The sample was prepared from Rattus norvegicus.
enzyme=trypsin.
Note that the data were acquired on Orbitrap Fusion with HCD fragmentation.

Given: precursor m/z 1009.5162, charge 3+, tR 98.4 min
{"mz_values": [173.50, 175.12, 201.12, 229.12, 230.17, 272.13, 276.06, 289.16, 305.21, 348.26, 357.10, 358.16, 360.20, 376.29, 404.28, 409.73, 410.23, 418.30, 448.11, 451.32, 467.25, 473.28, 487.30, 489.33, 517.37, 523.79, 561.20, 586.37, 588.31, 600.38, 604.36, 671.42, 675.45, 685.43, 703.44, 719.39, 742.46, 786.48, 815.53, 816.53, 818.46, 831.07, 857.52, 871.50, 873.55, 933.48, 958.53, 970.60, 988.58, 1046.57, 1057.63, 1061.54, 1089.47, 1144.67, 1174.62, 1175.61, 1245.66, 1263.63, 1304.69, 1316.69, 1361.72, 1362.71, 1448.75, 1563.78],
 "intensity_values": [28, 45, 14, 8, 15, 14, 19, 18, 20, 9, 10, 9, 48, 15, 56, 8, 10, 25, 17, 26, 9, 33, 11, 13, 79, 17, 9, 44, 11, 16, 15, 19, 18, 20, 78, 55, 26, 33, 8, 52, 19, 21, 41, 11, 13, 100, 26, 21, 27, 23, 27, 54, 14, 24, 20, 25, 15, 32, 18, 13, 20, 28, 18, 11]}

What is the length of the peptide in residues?
It has 25 residues.

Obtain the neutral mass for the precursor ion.
Neutral mass: 3025.527 Da; formula: (m/z − 1.00728) × 3.

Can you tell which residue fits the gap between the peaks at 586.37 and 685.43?
The residue matching the gap of 99.06 is valine (V), residue mass 99.07.

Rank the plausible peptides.
(tmtpro)-VLWLGDC(cam)DVTDSGC(cam)SSLATVLLANR (confidence 0.99)

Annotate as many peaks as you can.
175.12 [y1]; 201.12 [VT internal]; 272.13 [y2-NH3]; 276.06 [DC(cam) internal]; 289.16 [y2]; 305.21 [intact tag]; 360.20 [y3]; 376.29 [a1]; 404.28 [b1]; 448.11 [GDC(cam)D internal]; 473.28 [y4]; 517.37 [b2]; 586.37 [y5]; 675.45 [a3]; 685.43 [y6]; 703.44 [b3]; 786.48 [y7]; 816.53 [b4]; 857.52 [y8]; 873.55 [b5]; 970.60 [y9]; 988.58 [b6]; 1057.63 [y10]; 1144.67 [y11]; 1263.63 [b8]; 1304.69 [y12]; 1361.72 [y13]; 1362.71 [b9]; 1448.75 [y14]; 1563.78 [y15]

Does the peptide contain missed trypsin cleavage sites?
Zero missed sites.

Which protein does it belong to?
Ribonuclease inhibitor (Rnh1, P29315), residues 369 to 393.